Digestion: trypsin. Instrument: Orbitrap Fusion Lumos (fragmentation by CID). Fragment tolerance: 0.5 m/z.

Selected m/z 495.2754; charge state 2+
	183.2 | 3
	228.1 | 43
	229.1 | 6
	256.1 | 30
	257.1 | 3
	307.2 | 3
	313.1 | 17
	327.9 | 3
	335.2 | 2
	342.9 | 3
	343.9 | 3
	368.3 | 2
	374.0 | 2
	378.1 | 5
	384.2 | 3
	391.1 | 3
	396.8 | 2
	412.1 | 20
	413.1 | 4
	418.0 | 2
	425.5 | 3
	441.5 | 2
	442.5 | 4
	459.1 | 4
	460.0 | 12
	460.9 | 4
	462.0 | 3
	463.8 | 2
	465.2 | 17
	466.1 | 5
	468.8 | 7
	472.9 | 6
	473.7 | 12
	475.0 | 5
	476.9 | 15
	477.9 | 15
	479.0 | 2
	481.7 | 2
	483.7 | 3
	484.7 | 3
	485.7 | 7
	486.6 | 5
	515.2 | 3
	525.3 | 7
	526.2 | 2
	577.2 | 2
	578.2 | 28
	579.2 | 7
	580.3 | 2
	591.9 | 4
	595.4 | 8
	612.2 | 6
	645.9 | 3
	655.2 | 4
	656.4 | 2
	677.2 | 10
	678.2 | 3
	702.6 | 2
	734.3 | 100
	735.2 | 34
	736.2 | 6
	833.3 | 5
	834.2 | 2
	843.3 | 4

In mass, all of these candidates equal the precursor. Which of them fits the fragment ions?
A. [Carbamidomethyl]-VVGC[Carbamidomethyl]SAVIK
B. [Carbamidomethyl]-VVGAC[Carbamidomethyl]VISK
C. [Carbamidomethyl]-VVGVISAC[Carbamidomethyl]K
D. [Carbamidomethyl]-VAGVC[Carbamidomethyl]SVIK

C, [Carbamidomethyl]-VVGVISAC[Carbamidomethyl]K. Series b and y, matched ions: 7 for A, 7 for B, 13 for C and 4 for D.

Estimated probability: 0.90
Annotated peaks: 307.2 y(2), 378.1 y(3), 465.2 y(4), 578.2 y(5), 677.2 y(6), 734.3 y(7), 833.3 y(8), 256.1 b(2), 313.1 b(3), 412.1 b(4), 525.3 b(5), 612.2 b(6), 843.3 b(8), 228.1 a(2), 384.2 a(4), 413.1 b(4)+i, 466.1 y(4)+i, 526.2 b(5)+i, 579.2 y(5)+i, 678.2 y(6)+i, 735.2 y(7)+i, 834.2 y(8)+i